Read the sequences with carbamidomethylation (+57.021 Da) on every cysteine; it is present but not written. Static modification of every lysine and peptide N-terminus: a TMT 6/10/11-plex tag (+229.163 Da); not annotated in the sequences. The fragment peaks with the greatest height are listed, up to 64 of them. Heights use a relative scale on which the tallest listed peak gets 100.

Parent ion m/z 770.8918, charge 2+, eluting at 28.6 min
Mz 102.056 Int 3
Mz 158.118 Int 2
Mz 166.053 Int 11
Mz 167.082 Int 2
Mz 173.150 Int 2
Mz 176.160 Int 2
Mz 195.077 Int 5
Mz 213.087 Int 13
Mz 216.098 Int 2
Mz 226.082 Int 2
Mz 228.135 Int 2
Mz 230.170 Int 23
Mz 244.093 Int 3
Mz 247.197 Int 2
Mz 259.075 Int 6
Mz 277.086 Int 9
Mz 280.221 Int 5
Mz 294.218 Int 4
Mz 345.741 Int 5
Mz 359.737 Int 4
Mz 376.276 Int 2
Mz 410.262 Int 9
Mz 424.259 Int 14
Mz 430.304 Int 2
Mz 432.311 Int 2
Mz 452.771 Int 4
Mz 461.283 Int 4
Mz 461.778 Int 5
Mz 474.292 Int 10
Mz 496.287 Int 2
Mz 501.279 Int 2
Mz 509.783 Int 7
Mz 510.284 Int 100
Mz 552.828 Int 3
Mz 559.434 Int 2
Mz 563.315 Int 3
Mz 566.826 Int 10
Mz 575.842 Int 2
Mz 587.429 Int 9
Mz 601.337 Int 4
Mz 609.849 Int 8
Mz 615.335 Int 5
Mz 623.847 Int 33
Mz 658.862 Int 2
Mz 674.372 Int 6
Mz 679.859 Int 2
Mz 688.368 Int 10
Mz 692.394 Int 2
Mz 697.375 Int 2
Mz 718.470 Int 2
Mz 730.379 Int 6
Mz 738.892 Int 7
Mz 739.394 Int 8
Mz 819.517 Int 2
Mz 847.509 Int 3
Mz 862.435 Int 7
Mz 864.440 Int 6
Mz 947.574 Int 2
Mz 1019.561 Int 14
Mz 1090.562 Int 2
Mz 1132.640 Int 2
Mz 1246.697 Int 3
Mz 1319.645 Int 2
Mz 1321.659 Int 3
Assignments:
- y1, 166.053
- b1, 587.429
- b2, 718.470
- b3, 847.509
- b4 2+, 452.771
- b5, 1019.561
- b5 2+, 510.284
- b6, 1132.640
- b6 2+, 566.826
- b7, 1246.697
- b7 2+, 623.847
- b8 2+, 688.368
- y2-H2O, 277.086
- b5-H2O 2+, 501.279
- b7-NH3 2+, 615.335
- b8-NH3 2+, 679.859
- a1, 559.434
- a3, 819.517
- precursor-CH4SO 2+, 738.892
- NE-CO internal, 216.098
- NE-H2O internal, 226.082
- LN internal, 228.135
- NE internal, 244.093
- imm. E, 102.056
- whole tag, 230.170
- precursor-CH4SO 2+ isotope, 739.394
Best hit: KMEGDLNEM[Oxidation]
How sure: 99%
PTMs: oxidation on M9; Formula: C58[13C]8H111N13[15N]2O22S2; Theoretical neutral mass: 1539.7679 Da; Error: +0.8 ppm; Explained intensity: 62%; Neutral mass: 1539.769 Da; Order taken from the database: none

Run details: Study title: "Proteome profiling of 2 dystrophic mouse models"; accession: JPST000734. The sample originates from Mus musculus. Recorded for this sample: strain: C57BL/6 background; material: tibialis anterior muscle; health: mixed: healthy and Duchenne muscular dystrophy models; multiplexed genotypes: wild type, mdx, mdx52 (3 mice each); fraction: IEF fraction 25. enzyme=trypsin. Run on Q Exactive, fragmented with HCD.